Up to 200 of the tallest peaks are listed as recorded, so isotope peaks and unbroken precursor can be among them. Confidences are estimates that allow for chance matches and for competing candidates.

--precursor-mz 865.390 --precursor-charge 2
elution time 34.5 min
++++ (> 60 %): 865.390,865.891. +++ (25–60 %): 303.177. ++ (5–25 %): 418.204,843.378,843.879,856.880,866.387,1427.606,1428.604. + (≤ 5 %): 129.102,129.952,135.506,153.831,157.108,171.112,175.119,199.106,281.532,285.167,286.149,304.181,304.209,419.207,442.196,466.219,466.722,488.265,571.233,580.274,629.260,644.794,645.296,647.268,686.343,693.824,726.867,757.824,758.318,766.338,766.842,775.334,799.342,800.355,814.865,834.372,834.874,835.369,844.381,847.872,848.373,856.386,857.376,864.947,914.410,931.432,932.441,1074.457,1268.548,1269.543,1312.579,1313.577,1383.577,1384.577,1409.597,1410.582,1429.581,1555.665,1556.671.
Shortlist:
1. TPNEEIDRQNDDQR, probability 0.99
Mods: none; Calculated monoisotopic mass: 1728.7663 Da; Bonds covered: 10 of 13; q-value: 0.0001; Protein's organism: Homo sapiens; Measured neutral mass: 1728.765 Da; Residues whose order the peaks leave open: N3-E4, I6-D7, N10-D11
Annotation: {"157.11": "y1-H2O", "171.11": "a2", "175.12": "y1", "199.11": "b2", "285.17": "y2-H2O", "286.15": "y2-NH3", "303.18": "y2", "304.18": "y2 isotope", "418.20": "y3", "419.21": "y3 isotope", "442.20": "b4", "466.22": "y7++", "466.72": "y7++ isotope", "571.23": "b5", "580.27": "y9++", "629.26": "y5-H2O", "644.79": "y10++", "645.30": "y10++ isotope", "647.27": "y5", "757.82": "y12-NH3++", "766.34": "y12++", "766.84": "y12++ isotope", "775.33": "y6", "799.34": "b7", "814.87": "y13++", "856.39": "precursor-H2O++", "856.88": "precursor-NH3++", "857.38": "precursor-NH3++ isotope", "865.39": "precursor++", "865.89": "precursor++ isotope", "866.39": "precursor++ 2nd isotope", "914.41": "y7-NH3", "931.43": "y7", "932.44": "y7 isotope", "1312.58": "b11", "1313.58": "b11 isotope", "1409.60": "b12-H2O", "1410.58": "b12-NH3", "1427.61": "b12", "1428.60": "b12 isotope", "1555.67": "b13", "1556.67": "b13 isotope"}

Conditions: Species in the dataset: Homo sapiens and Mus musculus. The digesting enzyme was trypsin. Instrument used: Q Exactive.